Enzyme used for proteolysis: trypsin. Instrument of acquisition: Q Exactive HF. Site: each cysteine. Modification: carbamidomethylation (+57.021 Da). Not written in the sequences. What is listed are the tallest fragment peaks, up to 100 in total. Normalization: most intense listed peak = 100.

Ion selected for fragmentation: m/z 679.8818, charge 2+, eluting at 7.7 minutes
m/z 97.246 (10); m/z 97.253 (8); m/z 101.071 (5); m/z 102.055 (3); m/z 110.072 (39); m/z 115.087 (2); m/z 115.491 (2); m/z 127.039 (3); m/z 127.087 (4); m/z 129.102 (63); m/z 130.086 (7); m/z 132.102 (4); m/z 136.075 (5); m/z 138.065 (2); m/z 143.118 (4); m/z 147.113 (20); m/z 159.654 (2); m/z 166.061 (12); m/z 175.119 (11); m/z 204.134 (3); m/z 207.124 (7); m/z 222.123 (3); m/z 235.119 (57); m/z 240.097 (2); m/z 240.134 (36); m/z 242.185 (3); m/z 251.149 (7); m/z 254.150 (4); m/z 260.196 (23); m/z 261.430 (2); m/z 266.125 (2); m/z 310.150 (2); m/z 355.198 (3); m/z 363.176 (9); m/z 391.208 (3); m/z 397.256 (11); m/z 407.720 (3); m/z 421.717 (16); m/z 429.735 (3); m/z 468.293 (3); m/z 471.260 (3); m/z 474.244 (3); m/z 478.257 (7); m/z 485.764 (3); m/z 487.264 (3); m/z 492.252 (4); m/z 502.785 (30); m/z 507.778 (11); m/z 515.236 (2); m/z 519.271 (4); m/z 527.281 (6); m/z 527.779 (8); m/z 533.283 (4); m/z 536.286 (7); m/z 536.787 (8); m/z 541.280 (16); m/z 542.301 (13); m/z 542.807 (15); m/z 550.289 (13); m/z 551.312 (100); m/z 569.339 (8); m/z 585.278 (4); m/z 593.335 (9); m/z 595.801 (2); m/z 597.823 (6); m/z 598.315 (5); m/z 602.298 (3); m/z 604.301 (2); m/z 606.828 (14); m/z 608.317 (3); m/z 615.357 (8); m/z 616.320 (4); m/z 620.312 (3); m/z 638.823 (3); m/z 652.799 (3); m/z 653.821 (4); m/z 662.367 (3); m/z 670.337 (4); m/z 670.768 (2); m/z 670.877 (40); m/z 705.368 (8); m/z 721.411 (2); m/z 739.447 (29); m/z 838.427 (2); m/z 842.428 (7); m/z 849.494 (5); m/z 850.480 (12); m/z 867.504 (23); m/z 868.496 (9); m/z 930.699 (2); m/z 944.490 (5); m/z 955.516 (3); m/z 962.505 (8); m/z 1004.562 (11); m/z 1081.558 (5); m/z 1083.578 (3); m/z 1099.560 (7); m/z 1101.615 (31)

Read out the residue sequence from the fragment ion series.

Charge 2+ and m/z 679.8818 put the neutral mass of the precursor at 1357.749 Da.

Series: y; read from: C-terminus; start: water plus a proton (19.018):
y1 147.113: +128.095 = K
y2 260.196: +113.083 = L/I
y3 397.256: +137.060 = H
y4 468.293: +71.037 = A
y5 569.339: +101.046 = T
y7 739.447: +170.108 = possibly A + V, or G + L/I
y8 867.504: +128.057 = Q
y9 1004.562: +137.058 = H
y10 1101.615: +97.053 = P
From the final y ion to the whole peptide (MH+): 257.14 = possibly E + K, or R + T

b series, read from the N-terminus, starting from a proton (1.007):
b? 355.198: +354.191 = an unresolved gap
b? 492.252: +137.054 = H
b? 620.312: +128.060 = Q
b? 962.505: +342.193 = possibly R + W
b? 1099.560: +137.055 = H
Difference between MH+ less water and the last b ion: 241.19 = possibly K + L/I

So far the sequence reads [257.14 Da]PHQ[170.108 Da]TAHLK, with masses in place of the unread parts. Read L as L or I.

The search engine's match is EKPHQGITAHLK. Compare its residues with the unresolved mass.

EK accounts for the 257.14 gap (calc. 257.138).
GI accounts for the 170.108 gap (calc. 170.106).
Peptide mass: 1357.747 Da (calculated).

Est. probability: 0.99
Identified fragments:
- y1 +K, 147.113
- y2 +L, 260.196
- y3 +H, 397.256
- y4 +A, 468.293
- y5 +T, 569.339
- y7 +GI, 739.447
- y8 +Q, 867.504
- y9 +H, 1004.562
- y9^2, 502.785
- y10 +P, 1101.615
- y10^2, 551.312
- y11^2 +K, 615.357
- b3 +EKP, 355.198
- b4 +H, 492.252
- b5 +Q, 620.312
- b9, 962.505
- b10 +H, 1099.560
- b10^2, 550.289
- b11^2 +L, 606.828
- y1-18, 129.102
- y1-17, 130.086
- y2-18, 242.185
- y8-18, 849.494
- y8-17, 850.480
- y10-18^2, 542.301
- b2-18, 240.134
- b4-18, 474.244
- b5-18, 602.298
- b9-18, 944.490
- b10-18, 1081.558
- b10-18^2, 541.280
- b11-18^2, 597.823
- b11-17^2, 598.315
- a1, 102.055
- precursor-18^2, 670.877
- int(PH-28), 207.124
- int(PH), 235.119
- int(HL), 251.149
- int(HQ), 266.125
- int(TAH), 310.150
- int(PHQ), 363.176
- int(PHQGI), 533.283
- imm(Q), 101.071
- imm(H), 110.072
- y10-18^2 M+1, 542.807